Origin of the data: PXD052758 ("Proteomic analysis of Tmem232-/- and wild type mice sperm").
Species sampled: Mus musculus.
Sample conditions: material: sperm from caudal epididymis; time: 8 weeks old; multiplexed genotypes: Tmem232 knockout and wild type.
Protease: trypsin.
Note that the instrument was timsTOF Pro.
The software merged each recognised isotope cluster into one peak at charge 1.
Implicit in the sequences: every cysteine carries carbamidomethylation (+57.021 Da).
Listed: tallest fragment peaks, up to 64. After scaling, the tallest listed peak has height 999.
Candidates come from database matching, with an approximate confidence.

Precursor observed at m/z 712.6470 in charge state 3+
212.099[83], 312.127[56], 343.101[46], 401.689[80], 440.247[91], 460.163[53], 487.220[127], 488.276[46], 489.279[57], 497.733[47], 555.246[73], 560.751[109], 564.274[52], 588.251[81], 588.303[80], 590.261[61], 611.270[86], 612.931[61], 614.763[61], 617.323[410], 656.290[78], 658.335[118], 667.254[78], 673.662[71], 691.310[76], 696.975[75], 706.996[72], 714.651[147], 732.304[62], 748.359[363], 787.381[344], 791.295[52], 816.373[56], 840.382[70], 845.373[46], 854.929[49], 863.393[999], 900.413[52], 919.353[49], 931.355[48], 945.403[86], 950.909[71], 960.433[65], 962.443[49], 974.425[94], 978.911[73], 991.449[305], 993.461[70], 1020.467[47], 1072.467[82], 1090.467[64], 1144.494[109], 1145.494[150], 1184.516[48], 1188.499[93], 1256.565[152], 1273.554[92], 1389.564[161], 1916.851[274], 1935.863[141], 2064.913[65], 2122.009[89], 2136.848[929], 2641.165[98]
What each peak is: 487.220 [y8-H2O++], 488.276 [y4+], 560.751 [y9++], 617.323 [y5+], 658.335 [b6+], 748.359 [y6+], 787.381 [b7+], 845.373 [y7-H2O+], 863.393 [y7+], 974.425 [y8-NH3+], 991.449 [y8+], 1145.494 [b11+], 1273.554 [b12+], 1935.863 [y17+], 2064.913 [y18+]
Leading candidate: AEESKIEGDGEQDMEEIAR
Probability correct: 0.99
Alternative assignments: n/a
Modifications: none
Calculated monoisotopic mass: 2134.9325 Da
Precursor mass error: -6.2 ppm
Bonds covered: 10 of 18
Protein's organism: Mus musculus
Observed mass: 2134.919 Da
Peptide ends: one end was not made by the enzyme
Stretches of unproven order: E3-I6, G8-G10, E16-R19